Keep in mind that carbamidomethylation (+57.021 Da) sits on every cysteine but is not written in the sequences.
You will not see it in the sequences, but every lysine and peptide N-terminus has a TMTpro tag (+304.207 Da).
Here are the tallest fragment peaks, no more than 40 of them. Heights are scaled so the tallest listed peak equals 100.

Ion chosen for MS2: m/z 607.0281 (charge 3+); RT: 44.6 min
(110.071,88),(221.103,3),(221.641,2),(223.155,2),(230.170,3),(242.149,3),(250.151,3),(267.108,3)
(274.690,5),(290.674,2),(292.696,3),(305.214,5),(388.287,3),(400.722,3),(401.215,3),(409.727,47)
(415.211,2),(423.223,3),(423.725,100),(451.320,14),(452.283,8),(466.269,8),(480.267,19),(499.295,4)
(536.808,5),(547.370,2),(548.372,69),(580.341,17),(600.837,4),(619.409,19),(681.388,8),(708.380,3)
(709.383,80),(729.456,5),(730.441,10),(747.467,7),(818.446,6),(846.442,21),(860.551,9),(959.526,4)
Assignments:
451.320,y1 +K
548.372,y2 +P
274.690,y2²⁺
619.409,y3 +A
747.467,y4 +Q
860.551,y5 +I
452.283,b1 +F
580.341,b2 +Q
709.383,b3 +E
846.442,b4 +H
423.725,b4²⁺
959.526,b5 +I
480.267,b5²⁺
536.808,b6²⁺ +I
600.837,b7²⁺ +Q
729.456,y4-H2O
730.441,y4-NH3
415.211,b4-NH3²⁺
681.388,a3
818.446,a4
242.149,int. IQ
267.108,int. EH
110.071,immonium H
305.214,tag ion
Best candidate: FQEHIIQAPK
Match probability: 99%
Modifications: only the fixed ones | Molecular formula: C72[13C]14H137N17[15N]4O21 | Error: -1.3 ppm | Backbone bonds with an ion: 9 of 9 | From protein: Cysteine and histidine-rich domain-containing protein 1 (CHORDC1, Q9UHD1) | Protein positions: 92-101 | Organism: Homo sapiens | Precursor neutral mass: 1818.062 Da | Residues whose order the peaks leave open: none

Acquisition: Organism(s): Homo sapiens. The sample: material: cells. Proteins were cut into peptides with trypsin. Acquired with HCD fragmentation.